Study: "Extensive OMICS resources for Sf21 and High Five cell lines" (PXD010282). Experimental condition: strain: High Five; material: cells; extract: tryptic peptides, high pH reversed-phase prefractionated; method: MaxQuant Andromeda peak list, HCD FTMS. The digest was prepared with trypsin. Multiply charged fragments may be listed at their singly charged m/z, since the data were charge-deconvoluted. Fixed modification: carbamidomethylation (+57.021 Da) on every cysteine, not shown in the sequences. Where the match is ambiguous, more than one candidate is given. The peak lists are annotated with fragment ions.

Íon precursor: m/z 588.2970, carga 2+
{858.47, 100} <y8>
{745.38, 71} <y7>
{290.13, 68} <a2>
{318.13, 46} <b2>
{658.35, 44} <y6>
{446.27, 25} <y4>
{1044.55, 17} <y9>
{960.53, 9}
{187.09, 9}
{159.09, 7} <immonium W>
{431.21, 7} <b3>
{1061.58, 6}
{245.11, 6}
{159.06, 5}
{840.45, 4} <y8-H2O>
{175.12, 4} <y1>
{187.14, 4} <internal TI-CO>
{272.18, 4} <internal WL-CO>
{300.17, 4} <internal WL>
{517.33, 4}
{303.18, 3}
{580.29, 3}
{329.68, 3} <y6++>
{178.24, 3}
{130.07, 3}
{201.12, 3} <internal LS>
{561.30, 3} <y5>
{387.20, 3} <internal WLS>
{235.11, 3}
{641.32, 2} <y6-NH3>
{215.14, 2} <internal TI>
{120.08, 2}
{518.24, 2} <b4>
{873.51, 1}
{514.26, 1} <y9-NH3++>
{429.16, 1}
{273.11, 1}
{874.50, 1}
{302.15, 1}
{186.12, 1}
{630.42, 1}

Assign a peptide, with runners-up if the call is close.
- MWLSPN(+0.98)GTIR - confident, 99%

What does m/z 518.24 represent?
The peak at m/z 518.24 belongs to b4, i.e. the first 4 residues (MWLS), charge 1+.

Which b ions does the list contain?
b2, b3 and b4.

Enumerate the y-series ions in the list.
y1, y4, y5, y6, y7, y8 and y9.

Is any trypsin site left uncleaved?
It has none.